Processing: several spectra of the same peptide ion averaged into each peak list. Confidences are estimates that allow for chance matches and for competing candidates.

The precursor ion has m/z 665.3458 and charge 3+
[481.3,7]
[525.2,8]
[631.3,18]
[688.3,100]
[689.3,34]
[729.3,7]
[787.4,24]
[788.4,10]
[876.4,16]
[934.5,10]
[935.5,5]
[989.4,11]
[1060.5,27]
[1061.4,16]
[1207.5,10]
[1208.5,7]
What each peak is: 631.3 (y6); 688.3 (y7); 787.4 (y8); 934.5 (y9); 729.3 (b7); 876.4 (b8); 989.4 (b9); 1060.5 (b10); 1207.5 (b11); 689.3 (y7 13C); 788.4 (y8 13C); 935.5 (y9 13C); 1061.4 (b10 13C); 1208.5 (b11 13C)
Possible peptides:
1) ADDALKDFLAFVGGEANLK 90%
Elemental formula: C90H140N22O29 | Explained intensity: 95% | Backbone bonds with an ion: 7 of 18

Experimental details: Sample source (organism): Zea mays. Method used for fragmentation: HCD. Low-resolution MS/MS; allow 0.5 m/z on fragment masses.